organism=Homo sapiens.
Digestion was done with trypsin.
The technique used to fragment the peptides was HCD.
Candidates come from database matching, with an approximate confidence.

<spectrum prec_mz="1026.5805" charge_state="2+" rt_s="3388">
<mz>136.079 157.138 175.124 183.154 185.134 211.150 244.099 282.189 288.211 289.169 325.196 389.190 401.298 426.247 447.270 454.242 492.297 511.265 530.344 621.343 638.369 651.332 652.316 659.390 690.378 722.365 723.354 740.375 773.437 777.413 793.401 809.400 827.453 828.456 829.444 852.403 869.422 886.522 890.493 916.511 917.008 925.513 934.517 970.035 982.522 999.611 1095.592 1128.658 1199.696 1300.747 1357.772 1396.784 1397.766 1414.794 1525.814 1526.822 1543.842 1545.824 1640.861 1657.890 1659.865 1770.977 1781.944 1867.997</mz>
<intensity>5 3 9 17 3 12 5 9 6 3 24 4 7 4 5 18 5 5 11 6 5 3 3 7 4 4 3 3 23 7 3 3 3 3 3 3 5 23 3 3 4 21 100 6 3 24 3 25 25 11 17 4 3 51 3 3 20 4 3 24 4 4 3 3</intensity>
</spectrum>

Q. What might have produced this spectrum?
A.
#1 LAPLNEGGTAELLN(deam)KEILR (99%)

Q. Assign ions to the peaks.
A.
| m/z | ion |
|---|---|
| 934.517 | y(17)²⁺ |
| 1414.794 | y(13) |
| 1128.658 | y(9) |
| 1199.696 | y(10) |
| 999.611 | y(8) |
| 1657.890 | y(15) |
| 773.437 | y(6) |
| 886.522 | y(7) |
| 925.513 | y(17)-H2O²⁺ |
| 1543.842 | y(14) |
| 1357.772 | y(12) |
| 1300.747 | y(11) |
| 970.035 | y(18)²⁺ |
| 1396.784 | y(13)-H2O |
| 1770.977 | y(16) |
| 1526.822 | y(14)-NH3 |
| 1640.861 | y(15)-NH3 |
| 1525.814 | y(14)-H2O |
| 829.444 | y(15)²⁺ |
| 1867.997 | y(17) |
| 1397.766 | y(13)-NH3 |

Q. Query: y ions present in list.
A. y6, y7, y8, y9, y10, y11, y12, y13, y14, y15, y16, y17 and y18.

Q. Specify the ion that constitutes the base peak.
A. The m/z 934.517 peak is y(17)²⁺, meaning the last 17 residues (PLNEGGTAELLNKEILR), charge 2+.